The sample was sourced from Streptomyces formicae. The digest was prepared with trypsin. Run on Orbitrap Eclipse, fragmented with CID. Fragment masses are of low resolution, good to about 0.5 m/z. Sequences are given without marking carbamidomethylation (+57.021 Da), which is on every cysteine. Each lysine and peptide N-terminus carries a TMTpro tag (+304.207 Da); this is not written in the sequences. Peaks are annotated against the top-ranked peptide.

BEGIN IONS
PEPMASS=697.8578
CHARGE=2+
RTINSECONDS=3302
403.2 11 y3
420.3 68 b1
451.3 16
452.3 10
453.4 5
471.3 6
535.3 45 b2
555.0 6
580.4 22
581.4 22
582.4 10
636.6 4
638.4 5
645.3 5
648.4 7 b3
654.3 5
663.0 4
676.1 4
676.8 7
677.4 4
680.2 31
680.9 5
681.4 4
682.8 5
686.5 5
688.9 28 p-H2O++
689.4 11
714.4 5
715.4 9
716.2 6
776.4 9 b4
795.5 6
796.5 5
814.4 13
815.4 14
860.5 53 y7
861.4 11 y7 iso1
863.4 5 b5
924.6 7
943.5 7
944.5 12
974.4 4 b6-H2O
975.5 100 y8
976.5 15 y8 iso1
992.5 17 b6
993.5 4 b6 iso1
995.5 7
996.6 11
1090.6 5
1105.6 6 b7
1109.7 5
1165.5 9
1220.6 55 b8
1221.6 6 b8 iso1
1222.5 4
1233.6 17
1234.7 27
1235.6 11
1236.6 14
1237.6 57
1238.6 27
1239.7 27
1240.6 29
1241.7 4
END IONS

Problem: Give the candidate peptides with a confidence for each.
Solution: DDIQSELDR
Confidence: high

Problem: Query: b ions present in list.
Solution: b1, b2, b3, b4, b5, b6, b7 and b8.

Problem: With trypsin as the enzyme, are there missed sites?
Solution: None.